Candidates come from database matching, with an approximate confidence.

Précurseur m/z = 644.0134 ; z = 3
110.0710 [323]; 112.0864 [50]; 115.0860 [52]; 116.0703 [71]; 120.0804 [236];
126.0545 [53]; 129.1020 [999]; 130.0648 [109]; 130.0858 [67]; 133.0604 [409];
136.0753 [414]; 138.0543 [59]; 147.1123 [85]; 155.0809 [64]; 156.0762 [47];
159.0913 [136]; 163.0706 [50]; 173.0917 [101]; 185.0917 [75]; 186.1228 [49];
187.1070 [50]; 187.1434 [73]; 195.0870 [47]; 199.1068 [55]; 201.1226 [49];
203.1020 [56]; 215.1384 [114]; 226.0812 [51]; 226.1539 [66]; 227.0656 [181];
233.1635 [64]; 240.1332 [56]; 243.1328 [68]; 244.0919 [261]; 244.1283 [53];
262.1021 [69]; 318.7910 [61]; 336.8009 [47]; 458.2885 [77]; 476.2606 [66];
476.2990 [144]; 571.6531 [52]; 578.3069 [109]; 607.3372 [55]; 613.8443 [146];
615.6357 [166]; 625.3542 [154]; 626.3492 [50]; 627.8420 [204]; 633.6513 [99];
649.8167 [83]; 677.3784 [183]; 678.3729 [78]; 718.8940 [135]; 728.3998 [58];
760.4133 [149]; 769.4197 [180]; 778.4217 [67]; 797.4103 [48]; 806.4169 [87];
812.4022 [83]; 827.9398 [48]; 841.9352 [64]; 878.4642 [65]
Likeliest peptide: KDTLTSRPAQGVVTTLEN, 90%
Elemental formula: C81H140N24O30
Calculated monoisotopic mass: 1929.0167 Da
Precursor error: +0.9 ppm
Explained intensity: 24%
Cleavages seen: 8 of 17
Protein: Fibronectin (FN1, P02751)
Location: 1887-1904
Residues whose order the peaks leave open: K1-D2, L4-G11
Fragment annotation: imm. R-NH3 (112.0864), y1 (133.0604), b3²⁺ (173.0917), y2-H2O (244.0919), b2 (244.1283), y2 (262.1021), b11²⁺ (578.3069), b12²⁺ (627.8420), b13²⁺ (677.3784), b14-H2O²⁺ (718.8940), b15-H2O²⁺ (769.4197), b15²⁺ (778.4217)

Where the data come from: Species sampled: Homo sapiens. The sample: material: tumor tissue; clinical group: clear cell renal cell carcinoma; extract: HLA class II peptides (Tü39 and L243 immunoprecipitation). Enzyme: none (no digestion step). MS instrument: LTQ Orbitrap | fragmentation: HCD.